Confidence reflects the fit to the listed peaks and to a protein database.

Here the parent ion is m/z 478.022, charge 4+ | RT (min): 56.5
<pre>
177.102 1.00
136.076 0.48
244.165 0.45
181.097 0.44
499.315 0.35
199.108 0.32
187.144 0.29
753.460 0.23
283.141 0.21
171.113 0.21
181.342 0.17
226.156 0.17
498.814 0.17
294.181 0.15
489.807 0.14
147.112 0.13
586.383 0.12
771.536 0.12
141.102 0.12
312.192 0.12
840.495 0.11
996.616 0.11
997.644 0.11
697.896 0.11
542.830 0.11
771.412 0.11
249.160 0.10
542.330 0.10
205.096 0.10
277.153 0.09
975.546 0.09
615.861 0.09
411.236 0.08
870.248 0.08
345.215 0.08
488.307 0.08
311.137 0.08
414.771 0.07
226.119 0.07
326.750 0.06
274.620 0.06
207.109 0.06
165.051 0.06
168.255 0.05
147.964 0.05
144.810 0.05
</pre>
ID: GFPTIYFSPANKKLTPK
Confidence: secure
Not ruled out: n/a
Mods: none
Chemical formula: C92H141N21O23
Theoretical neutral mass: 1908.0509 Da
Intensity explained: 68%
Backbone bonds with an ion: 9 of 16
Protein: Protein disulfide-isomerase A3 (Pdia3, P27773)
Protein positions: 449-465
Protein's organism: Mus musculus
Precursor neutral mass: 1908.059 Da
Order not shown by the fragments: G1-F2, P3-Y6, P9-A10, N11-K12, K13-L14
Peaks accounted for: 147.112 (y1 +K); 244.165 (y2 +P); 345.215 (y3 +T); 586.383 (y5 +KL); 414.771 (y7++ +NK); 996.616 (y9 +PA); 498.814 (y9++); 542.330 (y10++ +S); 615.861 (y11++ +F); 205.096 (b2 +GF); 226.156 (y2-H2O); 489.807 (y9-H2O++); 177.102 (a2); 171.113 (int. PT-CO); 181.097 (int. PT-H2O); 199.108 (int. PT); 249.160 (int. IY-CO); 277.153 (int. IY); 283.141 (int. PAN); 294.181 (int. PTI-H2O); 311.137 (int. YF); 312.192 (int. PTI); 411.236 (int. PANK); 136.076 (imm. Y); 542.830 (y10++ isotope)

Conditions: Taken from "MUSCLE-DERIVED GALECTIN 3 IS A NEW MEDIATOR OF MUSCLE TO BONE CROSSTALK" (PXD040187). Organism of origin: Mus musculus. Protease: trypsin. Instrument used: Q Exactive.